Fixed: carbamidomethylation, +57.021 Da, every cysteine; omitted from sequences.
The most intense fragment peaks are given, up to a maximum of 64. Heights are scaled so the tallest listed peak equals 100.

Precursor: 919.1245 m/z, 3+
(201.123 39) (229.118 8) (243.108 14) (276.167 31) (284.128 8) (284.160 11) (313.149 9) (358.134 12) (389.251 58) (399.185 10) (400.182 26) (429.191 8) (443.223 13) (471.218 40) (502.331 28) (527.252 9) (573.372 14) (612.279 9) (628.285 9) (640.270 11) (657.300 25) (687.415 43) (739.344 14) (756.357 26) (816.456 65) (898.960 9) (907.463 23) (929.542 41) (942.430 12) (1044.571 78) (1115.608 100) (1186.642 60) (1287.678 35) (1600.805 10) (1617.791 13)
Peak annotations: 201.12 (a2), 229.12 (b2), 243.11 (int(NGA)), 276.17 (y2), 284.16 (int(PVS)), 389.25 (y3), 399.19 (int(PVSD)), 400.18 (b4), 429.19 (int(NGAW)), 443.22 (a5), 471.22 (b5), 502.33 (y4), 573.37 (y5), 640.27 (b6-NH3), 657.30 (b6), 687.42 (y6), 739.34 (b7-NH3), 816.46 (y7), 898.96 (y17-NH3^2+), 907.46 (y17^2+), 929.54 (y8), 942.43 (b9), 1044.57 (y9), 1115.61 (y10), 1186.64 (y11), 1287.68 (y12), 1617.79 (y15)
Hits:
1. DINGAWVDAPVSDQTAADIENAILTR, 99%
Formula: C118H187N33O43 | Monoisotopic mass: 2754.3461 Da | Share of listed intensity explained: 90% | Bond coverage: 17 of 25 | Source protein: DUF3576 domain-containing protein (CCNA_03864, A0A0H3CEJ8) | Order not fixed by the main ion series: D1-I2, N3-G4, V7-A9, P10-V11, S12-Q14, T25-R26

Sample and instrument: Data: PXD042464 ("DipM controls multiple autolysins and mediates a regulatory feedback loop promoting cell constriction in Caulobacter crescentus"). This sample is of Caulobacter vibrioides origin. Formaldehyde-crosslinked cells grown in M2G with xylose were lysed (French press, Triton X-100), anti-FLAG magnetic bead pull-down, on-bead trypsin digestion, C18 cleanup, LC-MS/MS on Q Exactive Plus. Experimental condition: strain: NA1000 derivative; material: cells; extract: anti-FLAG co-immunoprecipitation after formaldehyde crosslinking. Proteins were digested with trypsin. Instrument = Q Exactive Plus; fragmentation = HCD.